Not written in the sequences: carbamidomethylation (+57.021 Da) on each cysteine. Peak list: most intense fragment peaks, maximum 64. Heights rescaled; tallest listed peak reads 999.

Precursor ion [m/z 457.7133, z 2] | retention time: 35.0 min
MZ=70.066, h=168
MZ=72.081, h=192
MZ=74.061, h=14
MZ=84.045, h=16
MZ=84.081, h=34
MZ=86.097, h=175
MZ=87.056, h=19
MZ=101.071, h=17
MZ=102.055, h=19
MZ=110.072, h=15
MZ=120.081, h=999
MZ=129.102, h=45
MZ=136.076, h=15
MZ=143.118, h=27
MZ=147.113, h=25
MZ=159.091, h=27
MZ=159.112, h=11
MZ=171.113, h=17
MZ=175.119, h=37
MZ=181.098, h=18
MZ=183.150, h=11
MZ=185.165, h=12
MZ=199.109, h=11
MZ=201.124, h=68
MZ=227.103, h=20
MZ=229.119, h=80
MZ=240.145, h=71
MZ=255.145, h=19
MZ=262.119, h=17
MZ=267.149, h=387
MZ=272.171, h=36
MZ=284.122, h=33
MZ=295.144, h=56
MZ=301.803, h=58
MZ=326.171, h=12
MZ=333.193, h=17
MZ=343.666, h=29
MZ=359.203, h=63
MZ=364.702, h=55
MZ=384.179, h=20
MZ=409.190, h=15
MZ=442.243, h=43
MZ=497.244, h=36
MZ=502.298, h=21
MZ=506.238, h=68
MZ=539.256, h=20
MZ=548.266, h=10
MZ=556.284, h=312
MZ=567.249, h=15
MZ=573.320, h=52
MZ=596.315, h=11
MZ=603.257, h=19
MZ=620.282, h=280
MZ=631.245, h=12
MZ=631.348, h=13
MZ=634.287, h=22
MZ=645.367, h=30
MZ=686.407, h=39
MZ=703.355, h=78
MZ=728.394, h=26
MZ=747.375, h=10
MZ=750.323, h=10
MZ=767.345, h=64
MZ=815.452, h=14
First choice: FFNM(+15.99)SPR
Probability: 99%
Other possibilities: none
Modifications: oxidation on M4
Chemical formula: C41H59N11O11S
Calculated monoisotopic mass: 913.4116 Da
Precursor error: +0.5 ppm
Share of listed intensity explained: 65%
Bond coverage: 6 of 6
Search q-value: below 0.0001
Annotated peaks: 120.081 -> imm(F) | 267.149 -> a2 | 556.284 -> y5-CH4SO | 620.282 -> y5 | 70.066 -> imm(P) | 703.355 -> y6-CH4SO | 506.238 -> y4 | 767.345 -> y6 | 359.203 -> y3 | 295.144 -> b2 | 442.243 -> y4-CH4SO | 175.119 -> y1 | 272.171 -> y2 | 384.179 -> y6++ | 255.145 -> y2-NH3 | 603.257 -> y5-NH3 | 87.056 -> imm(N) | 262.119 -> int. FN | 409.190 -> b3 | 750.323 -> y6-NH3

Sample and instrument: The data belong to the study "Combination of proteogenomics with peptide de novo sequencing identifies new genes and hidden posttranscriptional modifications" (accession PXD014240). Organism(s): Sordaria macrospora. Sample conditions: strain: R19027 (wild type); genotype: wild type; genome: PRJNA391581; material: mycelium; time: 7 days; medium: BMM liquid medium; method: trypsin digestion, pH 8. Enzymatic digestion was performed using trypsin.